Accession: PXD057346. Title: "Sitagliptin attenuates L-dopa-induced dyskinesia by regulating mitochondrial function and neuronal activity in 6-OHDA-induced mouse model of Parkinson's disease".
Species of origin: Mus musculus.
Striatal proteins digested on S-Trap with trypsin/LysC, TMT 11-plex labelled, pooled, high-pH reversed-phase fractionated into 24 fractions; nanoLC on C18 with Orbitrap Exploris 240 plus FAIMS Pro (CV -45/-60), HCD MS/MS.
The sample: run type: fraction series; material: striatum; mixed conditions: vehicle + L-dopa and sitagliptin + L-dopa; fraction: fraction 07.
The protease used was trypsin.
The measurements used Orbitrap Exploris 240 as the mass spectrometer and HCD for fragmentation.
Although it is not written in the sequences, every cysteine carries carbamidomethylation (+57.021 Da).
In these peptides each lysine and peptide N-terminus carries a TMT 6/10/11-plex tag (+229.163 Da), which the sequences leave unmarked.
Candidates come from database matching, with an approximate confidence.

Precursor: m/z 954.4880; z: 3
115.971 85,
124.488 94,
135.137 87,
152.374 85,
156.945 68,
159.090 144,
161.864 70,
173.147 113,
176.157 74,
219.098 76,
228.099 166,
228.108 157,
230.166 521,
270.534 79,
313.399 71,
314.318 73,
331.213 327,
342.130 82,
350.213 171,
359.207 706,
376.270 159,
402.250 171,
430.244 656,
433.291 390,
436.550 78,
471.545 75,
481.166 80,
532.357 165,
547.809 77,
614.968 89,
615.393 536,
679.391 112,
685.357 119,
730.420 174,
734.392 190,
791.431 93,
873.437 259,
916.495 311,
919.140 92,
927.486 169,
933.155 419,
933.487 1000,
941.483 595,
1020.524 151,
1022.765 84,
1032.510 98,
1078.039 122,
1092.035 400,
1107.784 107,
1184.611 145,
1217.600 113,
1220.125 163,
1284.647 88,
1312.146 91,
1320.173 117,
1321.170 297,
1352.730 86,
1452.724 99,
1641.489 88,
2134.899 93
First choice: EAPGTTSPLRVELWDWDM(+15.99)VGK
Posterior probability: 90%
Modified residues: oxidation on M18 | Molecular formula: C123[13C]8H203N29[15N]2O38S | Mass error: -14.4 ppm | Matched intensity: 64% | Backbone bonds with an ion: 10 of 20 | Protein: RasGAP-activating-like protein 1 (Rasal1, Q9Z268) | Stretches of unproven order: P3-T5, T6-S7, P8-E12, L13-D15, W16-D17
Ion assignments:
y1+: 376.270
y2+: 433.291
y3+: 532.357
y4+: 679.391
b1+: 359.207
b2+: 430.244
b5+: 685.357
b7+: 873.437
b12++: 734.392
b15++: 941.483
b17++: 1092.035
y4-CH4SO+: 615.393
y5-CH4SO+: 730.420
y6-CH4SO+: 916.495
y8-CH4SO+: 1217.600
a1+: 331.213
a2+: 402.250
precursor-CH4SO+++: 933.155
imm W: 159.090
cleaved tag: 230.166
precursor-CH4SO+++ isotope: 933.487